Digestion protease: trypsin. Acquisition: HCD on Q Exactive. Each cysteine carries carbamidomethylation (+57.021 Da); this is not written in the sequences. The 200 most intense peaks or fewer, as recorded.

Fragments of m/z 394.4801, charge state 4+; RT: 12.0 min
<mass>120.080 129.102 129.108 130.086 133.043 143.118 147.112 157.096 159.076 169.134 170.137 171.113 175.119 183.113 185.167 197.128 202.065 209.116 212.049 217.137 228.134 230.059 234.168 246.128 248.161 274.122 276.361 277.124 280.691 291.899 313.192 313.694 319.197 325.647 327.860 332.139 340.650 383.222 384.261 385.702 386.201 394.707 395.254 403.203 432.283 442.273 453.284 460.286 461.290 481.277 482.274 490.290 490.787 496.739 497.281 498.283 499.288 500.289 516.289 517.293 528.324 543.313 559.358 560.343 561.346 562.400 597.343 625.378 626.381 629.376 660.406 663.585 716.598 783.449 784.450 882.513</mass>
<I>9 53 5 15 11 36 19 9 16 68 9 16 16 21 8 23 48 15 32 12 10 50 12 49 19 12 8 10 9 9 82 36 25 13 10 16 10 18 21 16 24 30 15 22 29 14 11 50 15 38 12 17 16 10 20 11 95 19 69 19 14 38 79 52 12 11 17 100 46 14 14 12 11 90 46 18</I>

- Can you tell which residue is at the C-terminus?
  K, lysine.

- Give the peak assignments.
  147.112: y_1 +K; 528.324: y_5; 625.378: y_6 +P; 313.192: y_6^2+; 783.449: y_8 +GT; 882.513: y_9 +V; 490.290: y_10^2+ +P; 384.261: b_4; 499.288: b_5 +D; 129.102: y_1-H2O; 130.086: y_1-NH3; 383.222: y_8-H2O^2+; 481.277: b_5-H2O; 313.694: y_6^2+ isotope; 500.289: b_5 isotope; 626.381: y_6 isotope; 784.450: y_8 isotope

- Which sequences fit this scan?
  KLAADPPVGTPARPGK - 0.99

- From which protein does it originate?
  glucan endo-1,3-beta-D-glucosidase (Q8LB06, Arabidopsis thaliana), residues 293 to 308; it is shared, with other genes numbering 3.